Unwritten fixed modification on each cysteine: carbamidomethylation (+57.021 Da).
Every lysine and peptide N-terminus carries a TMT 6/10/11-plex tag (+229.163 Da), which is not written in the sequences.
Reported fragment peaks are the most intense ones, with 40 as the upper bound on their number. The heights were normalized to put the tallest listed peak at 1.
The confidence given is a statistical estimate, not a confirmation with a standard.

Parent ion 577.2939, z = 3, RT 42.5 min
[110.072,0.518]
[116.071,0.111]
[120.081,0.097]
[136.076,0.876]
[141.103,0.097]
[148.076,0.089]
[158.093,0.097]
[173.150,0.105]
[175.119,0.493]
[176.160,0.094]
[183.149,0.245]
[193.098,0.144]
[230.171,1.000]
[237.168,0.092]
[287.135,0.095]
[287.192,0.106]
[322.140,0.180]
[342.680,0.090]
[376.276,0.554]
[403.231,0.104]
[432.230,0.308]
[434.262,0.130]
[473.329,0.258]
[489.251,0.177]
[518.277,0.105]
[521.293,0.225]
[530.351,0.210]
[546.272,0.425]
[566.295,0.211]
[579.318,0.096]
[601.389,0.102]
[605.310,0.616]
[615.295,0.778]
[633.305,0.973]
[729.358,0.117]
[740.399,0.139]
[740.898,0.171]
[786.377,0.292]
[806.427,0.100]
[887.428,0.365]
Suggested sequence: SDGGSPITGYYVER
Est. probability: 0.99
Calculated mass: 1728.8522 Da
Precursor error: +4.4 ppm
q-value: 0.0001
Protein match: Titin (Ttn, A2ASS6)
Protein positions: 19518-19531
Protein's organism: Mus musculus
Measured neutral mass: 1728.860 Da
Assignments: imm(Y) = 136.076; y1-17 = 158.093; y1 = 175.119; whole tag = 230.171; y2-17 = 287.135; int(TGY) = 322.140; y3 = 403.231; b2 = 432.230; b3 = 489.251; a4 = 518.277; b4 = 546.272; y4 = 566.295; a5 = 605.310; b5-18 = 615.295; b5 = 633.305; y5 = 729.358; y6 = 786.377; y7 = 887.428

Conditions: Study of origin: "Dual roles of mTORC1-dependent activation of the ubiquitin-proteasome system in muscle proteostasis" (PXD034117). Taxonomy: Mus musculus. Recorded for this sample: material: skeletal muscle. Proteolysis was carried out with trypsin. These spectra were measured on Q Exactive HF.